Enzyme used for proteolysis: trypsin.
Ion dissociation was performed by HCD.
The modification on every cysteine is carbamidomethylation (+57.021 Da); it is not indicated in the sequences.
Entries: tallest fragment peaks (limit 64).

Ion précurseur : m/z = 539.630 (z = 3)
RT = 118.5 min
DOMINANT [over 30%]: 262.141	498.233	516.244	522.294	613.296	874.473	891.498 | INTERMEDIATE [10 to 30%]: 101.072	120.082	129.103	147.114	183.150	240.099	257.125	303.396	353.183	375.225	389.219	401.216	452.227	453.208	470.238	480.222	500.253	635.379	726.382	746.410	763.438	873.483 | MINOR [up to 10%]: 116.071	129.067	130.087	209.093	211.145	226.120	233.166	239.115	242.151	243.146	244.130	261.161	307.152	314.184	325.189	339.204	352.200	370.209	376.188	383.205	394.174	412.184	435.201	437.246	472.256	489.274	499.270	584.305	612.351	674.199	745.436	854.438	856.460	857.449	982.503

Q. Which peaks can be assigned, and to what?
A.
- y1 +K, 147.114
- y2 +D, 262.141
- y3 +L, 375.225
- y4 +F, 522.294
- y5 +L, 635.379
- y6 +Q, 763.438
- y7 +Q, 891.498
- b2 +NK, 243.146
- b3 +A, 314.184
- b4 +S, 401.216
- b5 +D, 516.244
- b6 +P, 613.296
- b6^2+, 307.152
- b7 +I, 726.382
- b8 +Q, 854.438
- b9 +Q, 982.503
- y1-18, 129.103
- y1-17, 130.087
- y2-18, 244.130
- y6-17, 746.410
- y7-18, 873.483
- y7-17, 874.473
- y7-18^2+, 437.246
- b2-17, 226.120
- b4-18, 383.205
- b5-18, 498.233
- internal PI-28, 183.150
- internal PI, 211.145
- internal LF-28, 233.166
- internal IQ, 242.151
- internal QQ, 257.125
- internal LF, 261.161
- internal PIQ, 339.204
- internal IQQ, 370.209
- internal FLD, 376.188
- internal QLF, 389.219
- internal LFLD, 489.274
- immonium Q, 101.072
- immonium F, 120.082

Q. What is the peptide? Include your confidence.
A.
1) NKASDPIQQLFLDK [0.99]